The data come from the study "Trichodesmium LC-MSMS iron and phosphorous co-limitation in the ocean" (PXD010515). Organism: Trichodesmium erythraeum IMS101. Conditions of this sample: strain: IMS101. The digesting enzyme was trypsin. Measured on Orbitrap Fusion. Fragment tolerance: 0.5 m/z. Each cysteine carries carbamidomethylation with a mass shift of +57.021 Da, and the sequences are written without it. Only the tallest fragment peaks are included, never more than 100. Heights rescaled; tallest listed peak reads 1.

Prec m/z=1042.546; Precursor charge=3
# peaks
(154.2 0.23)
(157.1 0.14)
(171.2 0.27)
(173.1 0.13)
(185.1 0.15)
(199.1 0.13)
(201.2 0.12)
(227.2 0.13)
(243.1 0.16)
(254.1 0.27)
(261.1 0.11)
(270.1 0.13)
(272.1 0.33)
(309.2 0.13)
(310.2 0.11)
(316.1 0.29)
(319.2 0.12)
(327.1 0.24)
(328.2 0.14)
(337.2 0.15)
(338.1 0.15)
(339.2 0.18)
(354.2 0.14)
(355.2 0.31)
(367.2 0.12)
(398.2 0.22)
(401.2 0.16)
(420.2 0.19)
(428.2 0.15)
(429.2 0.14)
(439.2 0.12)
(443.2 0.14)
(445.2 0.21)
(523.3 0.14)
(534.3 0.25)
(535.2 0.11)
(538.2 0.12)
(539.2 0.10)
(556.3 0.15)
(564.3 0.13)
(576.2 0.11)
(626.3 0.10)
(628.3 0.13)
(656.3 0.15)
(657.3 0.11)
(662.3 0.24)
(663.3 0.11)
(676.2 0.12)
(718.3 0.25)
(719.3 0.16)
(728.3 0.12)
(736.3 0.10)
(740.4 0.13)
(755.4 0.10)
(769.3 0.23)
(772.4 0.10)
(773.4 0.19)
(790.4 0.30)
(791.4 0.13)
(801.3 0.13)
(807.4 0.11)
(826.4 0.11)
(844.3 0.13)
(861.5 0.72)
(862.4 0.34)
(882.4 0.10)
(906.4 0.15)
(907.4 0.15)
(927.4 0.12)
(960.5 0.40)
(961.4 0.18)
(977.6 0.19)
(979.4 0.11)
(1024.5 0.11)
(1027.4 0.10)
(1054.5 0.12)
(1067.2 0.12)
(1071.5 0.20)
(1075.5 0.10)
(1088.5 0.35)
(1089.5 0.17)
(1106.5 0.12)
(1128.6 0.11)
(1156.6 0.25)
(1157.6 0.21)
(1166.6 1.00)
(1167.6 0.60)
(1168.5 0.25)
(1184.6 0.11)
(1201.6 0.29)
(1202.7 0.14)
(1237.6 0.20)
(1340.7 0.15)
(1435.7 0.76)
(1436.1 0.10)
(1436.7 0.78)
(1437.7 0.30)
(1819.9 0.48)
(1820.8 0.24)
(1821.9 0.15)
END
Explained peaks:
319.2	y3 +TAK
420.2	y4 +T
534.3	y5 +N
662.3	y6 +Q
790.4	y7 +Q
861.5	y8 +A
960.5	y9 +V
1088.5	y10 +Q
1201.6	y11 +L
201.2	b2 +VT
316.1	b3 +D
576.2	b5 +IF
1156.6	b10
906.4	b15++
772.4	y7-H2O
773.4	y7-NH3
1071.5	y10-NH3
1184.6	y11-NH3
173.1	a2
401.2	a4
535.2	y5 isotope
663.3	y6 isotope
791.4	y7 isotope
862.4	y8 isotope
961.4	y9 isotope
1089.5	y10 isotope
1157.6	b10 isotope
1202.7	y11 isotope
ID: VTDIFQNKPLPNWEELLQVAQQNTTAK (confidence 0.99)
Molecular formula: C140H221N37O44
Explained intensity: 30%
Bonds covered: 14 of 26
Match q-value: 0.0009
From protein: Glutaredoxin (Tery_0356, Q119J9)
Residues: 2-28
Organism: Trichodesmium erythraeum
Stretches of unproven order: V1-T2, I4-F5, Q6-L10, P11-E15, T25-K27